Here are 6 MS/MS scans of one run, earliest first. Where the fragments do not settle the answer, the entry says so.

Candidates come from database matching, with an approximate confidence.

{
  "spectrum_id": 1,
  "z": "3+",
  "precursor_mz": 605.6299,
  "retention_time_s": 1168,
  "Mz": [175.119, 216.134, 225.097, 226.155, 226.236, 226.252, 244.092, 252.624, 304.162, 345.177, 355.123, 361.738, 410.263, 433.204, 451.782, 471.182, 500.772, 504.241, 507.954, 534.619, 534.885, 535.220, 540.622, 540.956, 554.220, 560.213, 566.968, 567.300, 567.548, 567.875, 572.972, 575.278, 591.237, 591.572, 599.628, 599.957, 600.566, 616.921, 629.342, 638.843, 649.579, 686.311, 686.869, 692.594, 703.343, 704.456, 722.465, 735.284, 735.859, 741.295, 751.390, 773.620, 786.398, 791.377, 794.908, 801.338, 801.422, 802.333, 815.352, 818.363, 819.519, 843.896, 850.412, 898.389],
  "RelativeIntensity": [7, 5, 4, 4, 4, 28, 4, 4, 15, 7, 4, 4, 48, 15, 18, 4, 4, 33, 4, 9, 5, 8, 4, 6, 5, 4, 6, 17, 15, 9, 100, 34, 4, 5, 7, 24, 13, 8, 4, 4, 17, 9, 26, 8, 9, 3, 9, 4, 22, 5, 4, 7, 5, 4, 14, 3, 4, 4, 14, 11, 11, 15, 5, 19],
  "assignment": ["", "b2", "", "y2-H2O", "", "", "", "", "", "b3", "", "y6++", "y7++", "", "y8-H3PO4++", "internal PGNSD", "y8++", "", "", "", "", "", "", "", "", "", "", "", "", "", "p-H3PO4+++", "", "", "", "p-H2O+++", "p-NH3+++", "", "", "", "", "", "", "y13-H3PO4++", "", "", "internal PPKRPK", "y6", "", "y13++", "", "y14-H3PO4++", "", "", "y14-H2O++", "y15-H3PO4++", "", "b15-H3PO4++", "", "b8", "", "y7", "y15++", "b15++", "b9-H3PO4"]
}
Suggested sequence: KSEPGNSDT[+79.9663]PPKRPKP, probability 90%
Modifications: phosphorylation on T9
Precursor mass error: -2.5 ppm
Precursor neutral mass: 1813.868 Da
Residues the ladder does not order: P4-D8, P11-K15

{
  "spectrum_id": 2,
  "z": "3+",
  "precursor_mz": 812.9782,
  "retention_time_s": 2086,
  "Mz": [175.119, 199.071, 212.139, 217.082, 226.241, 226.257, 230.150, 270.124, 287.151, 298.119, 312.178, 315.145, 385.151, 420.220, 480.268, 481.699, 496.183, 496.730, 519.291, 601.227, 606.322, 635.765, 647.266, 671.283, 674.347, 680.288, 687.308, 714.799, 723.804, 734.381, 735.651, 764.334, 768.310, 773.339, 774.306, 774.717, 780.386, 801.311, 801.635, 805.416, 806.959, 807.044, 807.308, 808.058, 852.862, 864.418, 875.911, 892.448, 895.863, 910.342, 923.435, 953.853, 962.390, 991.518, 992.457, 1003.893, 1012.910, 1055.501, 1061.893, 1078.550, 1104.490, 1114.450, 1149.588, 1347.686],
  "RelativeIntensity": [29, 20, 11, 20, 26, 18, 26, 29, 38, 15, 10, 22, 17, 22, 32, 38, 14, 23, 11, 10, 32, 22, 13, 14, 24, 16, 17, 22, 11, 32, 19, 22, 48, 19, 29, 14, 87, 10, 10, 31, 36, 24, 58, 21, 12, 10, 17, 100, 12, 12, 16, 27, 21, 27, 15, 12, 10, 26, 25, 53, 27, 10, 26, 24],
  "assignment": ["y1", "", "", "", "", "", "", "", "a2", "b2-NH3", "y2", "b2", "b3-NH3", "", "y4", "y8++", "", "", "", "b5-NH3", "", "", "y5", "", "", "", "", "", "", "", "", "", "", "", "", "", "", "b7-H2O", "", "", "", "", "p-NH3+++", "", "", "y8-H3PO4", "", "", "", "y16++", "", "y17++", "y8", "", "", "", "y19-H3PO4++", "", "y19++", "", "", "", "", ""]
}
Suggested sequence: QWSESSNSTEATS[+79.9663]PAM[+15.9949]S[+79.9663]PAHR, probability 70%; alternatively QWSESSNSTEAT[+79.9663]SPAM[+15.9949]S[+79.9663]PAHR, probability 10%
Same sequence; the site is what is uncertain.
Precursor neutral mass: 2435.913 Da

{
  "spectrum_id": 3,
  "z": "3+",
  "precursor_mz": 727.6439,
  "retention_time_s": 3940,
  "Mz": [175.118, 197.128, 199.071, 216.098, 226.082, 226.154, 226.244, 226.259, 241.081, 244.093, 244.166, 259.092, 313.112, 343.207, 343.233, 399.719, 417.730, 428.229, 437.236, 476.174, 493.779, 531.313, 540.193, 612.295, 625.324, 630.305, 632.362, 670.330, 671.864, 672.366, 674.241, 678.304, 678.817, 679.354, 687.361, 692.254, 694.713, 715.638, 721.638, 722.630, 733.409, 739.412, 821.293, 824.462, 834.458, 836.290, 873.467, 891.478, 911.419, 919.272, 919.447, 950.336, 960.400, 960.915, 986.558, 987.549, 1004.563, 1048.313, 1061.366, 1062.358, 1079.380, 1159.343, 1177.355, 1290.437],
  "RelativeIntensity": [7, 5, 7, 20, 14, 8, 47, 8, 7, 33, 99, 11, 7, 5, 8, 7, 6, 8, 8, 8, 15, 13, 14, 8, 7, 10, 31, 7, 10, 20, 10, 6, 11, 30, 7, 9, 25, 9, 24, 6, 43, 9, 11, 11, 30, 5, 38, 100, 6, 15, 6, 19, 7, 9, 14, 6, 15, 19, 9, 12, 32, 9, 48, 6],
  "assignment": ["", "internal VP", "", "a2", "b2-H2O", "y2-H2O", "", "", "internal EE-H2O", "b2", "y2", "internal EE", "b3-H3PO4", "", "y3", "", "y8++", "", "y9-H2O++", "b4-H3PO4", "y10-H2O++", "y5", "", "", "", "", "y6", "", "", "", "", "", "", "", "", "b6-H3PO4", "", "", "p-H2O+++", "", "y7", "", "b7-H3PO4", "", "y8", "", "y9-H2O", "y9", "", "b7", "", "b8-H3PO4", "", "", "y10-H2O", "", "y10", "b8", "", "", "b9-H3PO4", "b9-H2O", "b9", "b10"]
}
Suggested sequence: NES[+79.9663]YSEEEELGTTTTSVPK, probability 65%; alternatively NESYS[+79.9663]EEEELGTTTTSVPK, probability 35%
Same sequence; the site is what is uncertain.
Precursor neutral mass: 2179.910 Da

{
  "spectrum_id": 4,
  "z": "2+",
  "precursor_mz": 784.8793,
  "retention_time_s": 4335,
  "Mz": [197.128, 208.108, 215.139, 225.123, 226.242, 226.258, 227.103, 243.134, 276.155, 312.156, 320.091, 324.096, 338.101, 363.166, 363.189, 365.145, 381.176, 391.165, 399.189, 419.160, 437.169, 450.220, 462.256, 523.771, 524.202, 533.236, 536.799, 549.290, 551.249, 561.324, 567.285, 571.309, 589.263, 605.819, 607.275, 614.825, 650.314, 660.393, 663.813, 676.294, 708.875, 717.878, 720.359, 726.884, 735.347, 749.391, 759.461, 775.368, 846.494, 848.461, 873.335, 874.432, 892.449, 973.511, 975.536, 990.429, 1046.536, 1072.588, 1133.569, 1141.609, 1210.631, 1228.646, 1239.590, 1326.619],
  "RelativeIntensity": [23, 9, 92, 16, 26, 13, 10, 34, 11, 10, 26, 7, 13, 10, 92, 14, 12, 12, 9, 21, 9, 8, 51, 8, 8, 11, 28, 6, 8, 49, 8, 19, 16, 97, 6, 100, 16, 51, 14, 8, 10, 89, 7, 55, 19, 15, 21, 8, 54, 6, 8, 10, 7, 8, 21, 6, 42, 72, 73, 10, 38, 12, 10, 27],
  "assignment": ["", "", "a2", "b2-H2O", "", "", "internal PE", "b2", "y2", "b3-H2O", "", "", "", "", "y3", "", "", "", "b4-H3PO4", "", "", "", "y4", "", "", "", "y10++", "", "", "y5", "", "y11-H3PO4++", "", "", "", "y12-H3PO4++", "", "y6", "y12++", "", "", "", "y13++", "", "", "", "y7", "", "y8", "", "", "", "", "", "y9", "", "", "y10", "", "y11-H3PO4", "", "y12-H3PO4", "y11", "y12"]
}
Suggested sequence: EISS[+79.9663]PESVVVVSEK, probability 99%
Modifications: phosphorylation on S4
Precursor mass error: +3.7 ppm
Precursor neutral mass: 1567.744 Da
Residues the ladder does not order: E13-K14

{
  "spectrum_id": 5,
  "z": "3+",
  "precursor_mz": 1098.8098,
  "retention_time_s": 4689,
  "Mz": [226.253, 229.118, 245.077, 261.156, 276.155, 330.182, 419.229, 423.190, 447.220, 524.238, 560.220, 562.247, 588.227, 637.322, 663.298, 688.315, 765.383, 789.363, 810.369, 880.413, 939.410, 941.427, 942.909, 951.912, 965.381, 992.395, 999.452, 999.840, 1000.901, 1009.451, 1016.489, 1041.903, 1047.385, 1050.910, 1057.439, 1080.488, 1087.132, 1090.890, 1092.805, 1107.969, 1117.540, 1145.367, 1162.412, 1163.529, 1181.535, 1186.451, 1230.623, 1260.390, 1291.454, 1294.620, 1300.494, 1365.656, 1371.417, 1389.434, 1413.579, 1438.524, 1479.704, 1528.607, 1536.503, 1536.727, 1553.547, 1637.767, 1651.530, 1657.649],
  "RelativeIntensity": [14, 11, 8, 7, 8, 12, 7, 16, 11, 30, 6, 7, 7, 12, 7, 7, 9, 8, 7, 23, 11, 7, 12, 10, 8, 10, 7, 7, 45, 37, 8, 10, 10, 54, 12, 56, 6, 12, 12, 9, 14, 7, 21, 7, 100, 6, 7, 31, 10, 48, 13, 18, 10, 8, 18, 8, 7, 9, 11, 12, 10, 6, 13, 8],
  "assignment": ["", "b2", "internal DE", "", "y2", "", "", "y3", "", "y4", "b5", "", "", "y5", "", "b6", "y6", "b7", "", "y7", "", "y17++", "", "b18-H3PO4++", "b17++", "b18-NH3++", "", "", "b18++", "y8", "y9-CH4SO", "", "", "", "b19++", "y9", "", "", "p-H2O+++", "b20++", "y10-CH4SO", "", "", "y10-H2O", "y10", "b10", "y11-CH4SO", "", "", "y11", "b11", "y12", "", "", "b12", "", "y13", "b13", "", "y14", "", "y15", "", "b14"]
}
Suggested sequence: IDESDKTS[+79.9663]TENIDETGNALTAEDQLTM[+15.9949]EK, probability 80%; alternatively IDESDKTST[+79.9663]ENIDETGNALTAEDQLTM[+15.9949]EK, probability 15%
Same sequence; the site is what is uncertain.
Precursor neutral mass: 3293.408 Da

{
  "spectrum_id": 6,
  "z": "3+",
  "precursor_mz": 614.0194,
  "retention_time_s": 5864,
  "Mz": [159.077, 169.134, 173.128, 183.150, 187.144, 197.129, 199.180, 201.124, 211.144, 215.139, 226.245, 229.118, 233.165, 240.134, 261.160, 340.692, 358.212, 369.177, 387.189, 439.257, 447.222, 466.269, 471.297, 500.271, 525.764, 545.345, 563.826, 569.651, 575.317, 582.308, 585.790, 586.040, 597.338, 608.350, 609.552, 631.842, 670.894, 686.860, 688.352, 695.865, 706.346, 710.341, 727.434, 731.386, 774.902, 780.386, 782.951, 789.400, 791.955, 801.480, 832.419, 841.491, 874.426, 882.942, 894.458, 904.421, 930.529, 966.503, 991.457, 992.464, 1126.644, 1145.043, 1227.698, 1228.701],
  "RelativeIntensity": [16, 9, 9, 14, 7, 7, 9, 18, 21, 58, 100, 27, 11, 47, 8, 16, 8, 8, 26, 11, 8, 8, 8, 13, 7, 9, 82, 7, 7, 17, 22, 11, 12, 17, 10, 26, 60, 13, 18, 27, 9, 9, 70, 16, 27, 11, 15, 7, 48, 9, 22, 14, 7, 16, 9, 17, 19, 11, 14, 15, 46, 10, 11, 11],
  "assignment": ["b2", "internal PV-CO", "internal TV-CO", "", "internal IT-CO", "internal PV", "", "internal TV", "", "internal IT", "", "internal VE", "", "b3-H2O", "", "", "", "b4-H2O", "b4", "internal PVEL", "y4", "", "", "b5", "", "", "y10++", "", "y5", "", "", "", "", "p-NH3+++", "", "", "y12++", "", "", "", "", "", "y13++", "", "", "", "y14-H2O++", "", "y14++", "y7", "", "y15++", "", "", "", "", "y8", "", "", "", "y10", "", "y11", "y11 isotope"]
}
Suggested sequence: GTVEIITPVELIKQGDK, probability 99%
Modifications: none
Precursor mass error: +0.6 ppm
Precursor neutral mass: 1839.036 Da
Residues the ladder does not order: G1-T2, P8-V9, Q14-K17
Likely also present: LPLFGC[+57.0215]TDSAQVLKEVEEC[+57.0215]KK, charge 4, m/z 613.56; its peaks: b2 211.144, b4 471.297, b6 688.352, b7 789.400, b8 904.421, b9 991.457

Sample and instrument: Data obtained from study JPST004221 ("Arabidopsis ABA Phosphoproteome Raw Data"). Sampled organism(s): Arabidopsis thaliana. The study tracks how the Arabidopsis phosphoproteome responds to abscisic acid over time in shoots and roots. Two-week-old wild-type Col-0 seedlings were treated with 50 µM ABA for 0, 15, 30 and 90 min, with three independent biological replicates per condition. Sample details: strain: Col-0; genotype: wild type; material: root; treatment: abscisic acid (ABA); dose: 50 µM; time: 0 min; extract: phosphopeptide enrichment (HAMMOC). Cleaved with trypsin. The instrument in this experiment was Q Exactive; ions were fragmented by HCD.